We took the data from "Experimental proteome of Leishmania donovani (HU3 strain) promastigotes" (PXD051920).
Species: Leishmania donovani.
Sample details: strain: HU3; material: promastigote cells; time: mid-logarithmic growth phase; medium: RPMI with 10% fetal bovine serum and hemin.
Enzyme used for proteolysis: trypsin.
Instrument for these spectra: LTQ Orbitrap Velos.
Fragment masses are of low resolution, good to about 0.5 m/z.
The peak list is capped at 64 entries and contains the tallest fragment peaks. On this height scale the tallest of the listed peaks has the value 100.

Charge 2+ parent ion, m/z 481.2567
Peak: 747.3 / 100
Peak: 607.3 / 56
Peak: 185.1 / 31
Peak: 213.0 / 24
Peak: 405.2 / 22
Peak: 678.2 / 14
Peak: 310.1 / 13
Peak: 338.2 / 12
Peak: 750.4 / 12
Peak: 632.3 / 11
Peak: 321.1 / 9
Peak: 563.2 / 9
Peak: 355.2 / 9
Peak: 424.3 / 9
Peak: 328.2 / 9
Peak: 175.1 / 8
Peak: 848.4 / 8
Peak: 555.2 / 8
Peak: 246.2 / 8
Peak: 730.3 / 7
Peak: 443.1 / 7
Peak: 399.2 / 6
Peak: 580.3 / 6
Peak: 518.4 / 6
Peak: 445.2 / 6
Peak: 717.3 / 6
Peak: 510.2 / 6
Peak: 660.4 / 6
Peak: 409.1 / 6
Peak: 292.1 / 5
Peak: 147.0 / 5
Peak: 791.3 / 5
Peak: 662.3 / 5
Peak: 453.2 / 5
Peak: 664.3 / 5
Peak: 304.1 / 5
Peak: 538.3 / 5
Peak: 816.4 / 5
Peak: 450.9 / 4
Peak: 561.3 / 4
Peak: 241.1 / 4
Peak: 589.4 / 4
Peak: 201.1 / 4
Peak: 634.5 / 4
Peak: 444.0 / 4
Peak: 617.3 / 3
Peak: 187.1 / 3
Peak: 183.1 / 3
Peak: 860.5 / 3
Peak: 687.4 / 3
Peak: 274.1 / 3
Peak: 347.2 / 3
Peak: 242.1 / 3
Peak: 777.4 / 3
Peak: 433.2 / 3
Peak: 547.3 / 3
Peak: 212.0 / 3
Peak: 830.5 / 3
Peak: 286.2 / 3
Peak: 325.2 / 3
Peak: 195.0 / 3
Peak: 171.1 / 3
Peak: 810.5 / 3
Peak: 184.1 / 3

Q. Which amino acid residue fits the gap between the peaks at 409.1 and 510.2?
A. The interval measures 101.1 and matches threonine (T), residue mass 101.0.

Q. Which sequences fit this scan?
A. NPE[Methyl]PTVYK (prob. 90%)

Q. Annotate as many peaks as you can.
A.
ion	m/z
y1	147.0
b2-NH3	195.0
b2	212.0
y2	310.1
b3-NH3	338.2
b3	355.2
y3	409.1
y7(2+)	424.3
y4	510.2
y5-H2O	589.4
y5	607.3
y6	750.4
y7-NH3	830.5